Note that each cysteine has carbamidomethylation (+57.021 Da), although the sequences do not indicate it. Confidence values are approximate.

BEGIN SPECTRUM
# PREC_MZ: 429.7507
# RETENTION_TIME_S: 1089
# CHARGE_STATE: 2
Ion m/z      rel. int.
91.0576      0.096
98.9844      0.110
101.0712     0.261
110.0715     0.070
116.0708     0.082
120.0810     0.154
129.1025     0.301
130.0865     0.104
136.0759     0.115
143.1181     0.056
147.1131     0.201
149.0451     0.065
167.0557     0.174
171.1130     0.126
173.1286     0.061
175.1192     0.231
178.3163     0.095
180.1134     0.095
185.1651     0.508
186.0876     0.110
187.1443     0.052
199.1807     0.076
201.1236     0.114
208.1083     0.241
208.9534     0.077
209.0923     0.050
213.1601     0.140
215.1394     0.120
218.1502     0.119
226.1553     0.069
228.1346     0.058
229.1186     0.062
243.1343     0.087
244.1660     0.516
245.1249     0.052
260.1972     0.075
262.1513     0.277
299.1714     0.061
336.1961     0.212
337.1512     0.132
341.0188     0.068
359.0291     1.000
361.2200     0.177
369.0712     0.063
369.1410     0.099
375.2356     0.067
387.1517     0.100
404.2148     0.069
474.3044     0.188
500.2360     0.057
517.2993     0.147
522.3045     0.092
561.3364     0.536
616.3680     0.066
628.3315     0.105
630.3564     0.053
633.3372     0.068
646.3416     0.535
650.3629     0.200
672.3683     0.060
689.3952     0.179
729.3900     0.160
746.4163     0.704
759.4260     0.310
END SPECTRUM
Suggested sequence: VLEEQLK
Confidence: highly likely
Modified residues: none
Intensity explained: 25%
Cleavages seen: 5 of 6
Ion assignments:
147.1131 y1 +K
260.1972 y2 +L
517.2993 y4 +EQ
646.3416 y5 +E
759.4260 y6 +L
213.1601 b2 +VL
129.1025 y1-H2O
130.0865 y1-NH3
628.3315 y5-H2O
185.1651 a2
101.0712 imm. Q

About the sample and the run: The sample derives from Homo sapiens. Recorded for this sample: method: Orbitrap Fusion Lumos, trypsin digest, EThcD. Protease used: trypsin. Spectra were acquired by HCD fragmentation.